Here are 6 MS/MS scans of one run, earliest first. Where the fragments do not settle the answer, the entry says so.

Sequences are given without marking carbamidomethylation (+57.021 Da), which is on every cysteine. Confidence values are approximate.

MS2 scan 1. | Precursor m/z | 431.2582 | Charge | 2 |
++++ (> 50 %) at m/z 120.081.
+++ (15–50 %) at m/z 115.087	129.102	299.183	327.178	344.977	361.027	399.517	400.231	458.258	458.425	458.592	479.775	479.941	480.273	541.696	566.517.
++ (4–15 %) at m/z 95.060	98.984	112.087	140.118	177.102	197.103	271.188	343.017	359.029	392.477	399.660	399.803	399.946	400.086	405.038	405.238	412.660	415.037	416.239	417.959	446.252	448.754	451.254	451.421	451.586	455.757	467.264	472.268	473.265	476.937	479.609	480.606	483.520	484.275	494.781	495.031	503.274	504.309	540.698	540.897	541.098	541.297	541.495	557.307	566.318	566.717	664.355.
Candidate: no confident match

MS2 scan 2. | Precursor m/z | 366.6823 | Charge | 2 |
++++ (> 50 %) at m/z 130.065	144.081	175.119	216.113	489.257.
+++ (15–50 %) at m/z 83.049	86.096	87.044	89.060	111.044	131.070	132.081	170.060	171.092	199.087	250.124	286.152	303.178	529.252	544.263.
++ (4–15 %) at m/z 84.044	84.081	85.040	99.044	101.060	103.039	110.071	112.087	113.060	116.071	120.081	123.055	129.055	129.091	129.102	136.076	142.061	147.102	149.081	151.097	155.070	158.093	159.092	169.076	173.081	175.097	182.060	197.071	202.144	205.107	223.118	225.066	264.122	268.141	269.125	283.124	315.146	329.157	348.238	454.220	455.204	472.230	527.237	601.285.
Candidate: none found

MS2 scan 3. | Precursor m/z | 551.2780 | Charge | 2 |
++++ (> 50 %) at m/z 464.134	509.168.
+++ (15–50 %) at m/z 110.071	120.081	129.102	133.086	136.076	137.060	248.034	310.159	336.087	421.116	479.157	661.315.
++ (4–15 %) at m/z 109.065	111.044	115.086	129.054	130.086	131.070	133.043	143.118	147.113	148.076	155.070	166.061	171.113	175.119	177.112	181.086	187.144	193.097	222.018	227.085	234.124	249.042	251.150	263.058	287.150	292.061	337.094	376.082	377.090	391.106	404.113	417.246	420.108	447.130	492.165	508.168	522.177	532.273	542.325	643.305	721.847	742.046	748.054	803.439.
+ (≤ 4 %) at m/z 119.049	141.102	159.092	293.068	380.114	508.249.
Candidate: no reliable match

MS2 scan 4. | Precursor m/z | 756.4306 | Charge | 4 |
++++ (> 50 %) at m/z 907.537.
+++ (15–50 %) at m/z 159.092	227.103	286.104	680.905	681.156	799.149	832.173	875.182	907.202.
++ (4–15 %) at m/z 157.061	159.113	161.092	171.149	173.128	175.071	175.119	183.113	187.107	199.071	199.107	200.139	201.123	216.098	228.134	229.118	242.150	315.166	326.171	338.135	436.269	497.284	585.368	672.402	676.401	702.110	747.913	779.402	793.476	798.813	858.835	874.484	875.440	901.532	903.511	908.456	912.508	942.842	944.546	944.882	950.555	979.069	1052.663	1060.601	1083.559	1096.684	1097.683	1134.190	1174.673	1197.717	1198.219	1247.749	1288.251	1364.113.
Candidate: unidentified

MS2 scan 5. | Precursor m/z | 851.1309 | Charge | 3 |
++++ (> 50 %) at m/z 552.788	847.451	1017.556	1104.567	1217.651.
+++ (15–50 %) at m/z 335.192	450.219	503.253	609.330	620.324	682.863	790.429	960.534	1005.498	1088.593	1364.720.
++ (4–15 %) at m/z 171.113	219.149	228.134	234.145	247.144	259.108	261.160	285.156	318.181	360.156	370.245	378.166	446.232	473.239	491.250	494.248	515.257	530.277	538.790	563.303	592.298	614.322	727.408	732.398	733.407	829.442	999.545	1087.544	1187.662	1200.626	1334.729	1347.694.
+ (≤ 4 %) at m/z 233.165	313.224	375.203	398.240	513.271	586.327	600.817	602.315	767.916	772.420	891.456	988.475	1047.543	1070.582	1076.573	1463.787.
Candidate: unidentified

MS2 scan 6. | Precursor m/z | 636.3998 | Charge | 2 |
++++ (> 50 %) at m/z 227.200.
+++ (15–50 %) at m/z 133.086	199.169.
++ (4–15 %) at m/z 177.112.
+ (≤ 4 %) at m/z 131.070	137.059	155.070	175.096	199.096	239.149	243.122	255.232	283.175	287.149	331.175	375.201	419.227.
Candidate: no confident match

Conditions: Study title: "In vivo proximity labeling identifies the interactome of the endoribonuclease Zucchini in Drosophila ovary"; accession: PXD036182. Organism of origin: Drosophila melanogaster. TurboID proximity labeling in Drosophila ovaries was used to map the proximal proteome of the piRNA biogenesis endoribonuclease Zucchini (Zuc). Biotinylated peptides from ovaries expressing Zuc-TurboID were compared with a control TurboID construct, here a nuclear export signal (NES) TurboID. Sample conditions: material: ovary; genotype: transgenic Zucchini-TurboID; treatment: bait: Zucchini-TurboID; extract: streptavidin-enriched biotinylated peptides. Digest: trypsin. Mass spectrometer: Orbitrap Eclipse. Fragmentation method: HCD.